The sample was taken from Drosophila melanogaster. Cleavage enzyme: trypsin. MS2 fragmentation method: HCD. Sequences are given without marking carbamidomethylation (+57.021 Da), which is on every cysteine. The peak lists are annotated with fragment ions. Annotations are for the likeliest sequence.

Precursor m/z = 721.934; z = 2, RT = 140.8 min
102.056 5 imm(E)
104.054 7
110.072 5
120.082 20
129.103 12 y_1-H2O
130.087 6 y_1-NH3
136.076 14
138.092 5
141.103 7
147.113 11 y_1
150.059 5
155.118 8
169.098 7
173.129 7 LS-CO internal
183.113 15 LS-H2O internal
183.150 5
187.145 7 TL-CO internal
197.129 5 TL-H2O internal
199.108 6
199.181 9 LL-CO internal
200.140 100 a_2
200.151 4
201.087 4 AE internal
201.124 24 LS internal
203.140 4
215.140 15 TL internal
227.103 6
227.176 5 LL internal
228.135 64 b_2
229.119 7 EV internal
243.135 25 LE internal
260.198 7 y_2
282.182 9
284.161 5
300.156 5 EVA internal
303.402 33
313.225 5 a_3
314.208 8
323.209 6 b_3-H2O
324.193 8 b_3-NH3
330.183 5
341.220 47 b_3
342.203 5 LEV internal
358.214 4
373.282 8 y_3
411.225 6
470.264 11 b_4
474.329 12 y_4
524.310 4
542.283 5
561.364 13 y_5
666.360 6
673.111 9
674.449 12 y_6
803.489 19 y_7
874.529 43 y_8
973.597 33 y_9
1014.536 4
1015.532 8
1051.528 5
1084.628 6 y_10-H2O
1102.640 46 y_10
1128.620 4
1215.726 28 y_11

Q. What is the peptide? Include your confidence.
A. NLLEVAELSTLLK - 99%